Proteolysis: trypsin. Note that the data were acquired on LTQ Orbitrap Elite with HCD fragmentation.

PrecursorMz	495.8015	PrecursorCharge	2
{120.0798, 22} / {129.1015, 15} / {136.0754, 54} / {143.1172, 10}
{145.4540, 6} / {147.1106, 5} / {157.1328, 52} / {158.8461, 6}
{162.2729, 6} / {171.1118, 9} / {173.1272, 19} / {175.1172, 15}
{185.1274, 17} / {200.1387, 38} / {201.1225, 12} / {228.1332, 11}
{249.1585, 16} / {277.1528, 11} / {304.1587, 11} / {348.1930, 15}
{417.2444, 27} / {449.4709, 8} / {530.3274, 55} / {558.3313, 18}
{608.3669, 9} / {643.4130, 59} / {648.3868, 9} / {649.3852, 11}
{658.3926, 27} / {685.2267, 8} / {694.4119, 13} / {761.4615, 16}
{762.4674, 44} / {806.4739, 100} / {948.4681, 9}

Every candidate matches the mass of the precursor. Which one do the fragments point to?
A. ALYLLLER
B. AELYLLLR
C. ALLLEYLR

A, which is ALYLLLER.

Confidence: very strong
Peak assignments: 136.0754 -> imm(Y) | 157.1328 -> a2 | 175.1172 -> y1 | 185.1274 -> b2 | 249.1585 -> int. LY-CO | 277.1528 -> int. LY | 304.1587 -> y2 | 348.1930 -> b3 | 417.2444 -> y3 | 530.3274 -> y4 | 643.4130 -> y5 | 806.4739 -> y6